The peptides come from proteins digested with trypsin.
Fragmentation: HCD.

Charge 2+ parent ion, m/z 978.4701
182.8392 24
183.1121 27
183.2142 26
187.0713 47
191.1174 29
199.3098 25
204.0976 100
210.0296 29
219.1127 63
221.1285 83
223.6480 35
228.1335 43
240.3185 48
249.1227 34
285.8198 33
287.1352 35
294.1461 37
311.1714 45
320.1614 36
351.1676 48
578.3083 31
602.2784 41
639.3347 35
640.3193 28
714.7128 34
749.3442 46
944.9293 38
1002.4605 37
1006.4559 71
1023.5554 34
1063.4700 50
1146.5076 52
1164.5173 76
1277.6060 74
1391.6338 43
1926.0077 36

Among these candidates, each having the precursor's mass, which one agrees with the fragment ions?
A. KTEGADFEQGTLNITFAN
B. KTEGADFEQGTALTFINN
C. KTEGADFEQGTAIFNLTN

Candidate A. Count of matched b and y ions: 9 for A, 5 for B and 5 for C.

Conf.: 99%
What each peak is:
- 187.07: y2-NH3
- 191.12: internal-FA-CO
- 204.10: y2
- 219.11: internal-FA
- 221.13: internal-TF-CO
- 228.13: internal-LN
- 249.12: internal-TF
- 287.14: internal-QGT
- 320.16: internal-TFA
- 351.17: y3
- 602.28: b6
- 749.34: b7
- 1006.46: b9
- 1063.47: b10
- 1146.51: b11-H2O
- 1164.52: b11
- 1277.61: b12
- 1391.63: b13